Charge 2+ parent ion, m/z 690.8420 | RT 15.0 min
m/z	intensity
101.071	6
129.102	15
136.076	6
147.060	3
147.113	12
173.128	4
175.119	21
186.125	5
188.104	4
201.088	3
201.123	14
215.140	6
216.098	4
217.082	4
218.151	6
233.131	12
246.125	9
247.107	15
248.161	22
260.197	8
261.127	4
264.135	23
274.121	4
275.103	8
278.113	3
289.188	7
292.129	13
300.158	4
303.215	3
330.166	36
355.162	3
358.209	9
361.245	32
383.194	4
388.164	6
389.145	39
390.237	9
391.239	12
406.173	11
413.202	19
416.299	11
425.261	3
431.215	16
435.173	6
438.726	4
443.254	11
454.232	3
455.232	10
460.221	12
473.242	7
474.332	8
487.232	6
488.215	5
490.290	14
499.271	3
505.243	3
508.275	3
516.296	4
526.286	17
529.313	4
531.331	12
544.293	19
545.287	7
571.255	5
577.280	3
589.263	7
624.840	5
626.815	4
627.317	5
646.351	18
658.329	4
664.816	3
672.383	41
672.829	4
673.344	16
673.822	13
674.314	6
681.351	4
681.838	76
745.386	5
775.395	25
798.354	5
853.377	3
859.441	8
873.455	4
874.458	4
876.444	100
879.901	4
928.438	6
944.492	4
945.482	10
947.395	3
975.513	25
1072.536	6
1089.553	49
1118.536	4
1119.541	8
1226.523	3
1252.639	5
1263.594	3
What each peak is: 175.119 y1, 303.215 y2, 416.299 y3, 531.331 y4, 646.351 y5, 775.395 y6, 876.444 y7, 438.726 y7²⁺, 975.513 y8, 1089.553 y9, 545.287 y9²⁺, 626.815 y10²⁺, 292.129 b2, 406.173 b3, 505.243 b4, 1072.536 y9-NH3, 274.121 b2-H2O, 275.103 b2-NH3, 388.164 b3-H2O, 389.145 b3-NH3, 487.232 b4-H2O, 488.215 b4-NH3, 589.263 b5-NH3, 101.071 a1, 264.135 a2, 681.838 precursor-H2O²⁺, 173.128 internal-VT-CO, 201.123 internal-VT, 278.113 internal-YN, 330.166 internal-VTE, 136.076 imm. Y, 627.317 y10²⁺ 13C
Sequence: QYNVTEDDIKR, very high, 99%
Chemical formula: C58H93N17O22 | Precursor mass error: +1.0 ppm | Explained intensity: 50% | Backbone bonds with an ion: 10 of 10 | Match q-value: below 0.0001 | Protein match: Peptidoglycan-binding lysin domain protein (Celly_0224, F0RH21) | Residues: 126-136 | Organism: Cellulophaga lytica | Observed mass: 1379.669 Da | Residues the ladder does not order: none

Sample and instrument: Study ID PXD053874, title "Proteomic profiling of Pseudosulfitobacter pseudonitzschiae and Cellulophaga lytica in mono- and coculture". Species listed for the study: Cellulophaga lytica and Pseudosulfitobacter pseudonitzschiae. The sample: material: cells from agar colonies; medium: RMAR agar (1.2% agar). Proteolysis: trypsin. Instrument and fragmentation method: Orbitrap Exploris 480, HCD.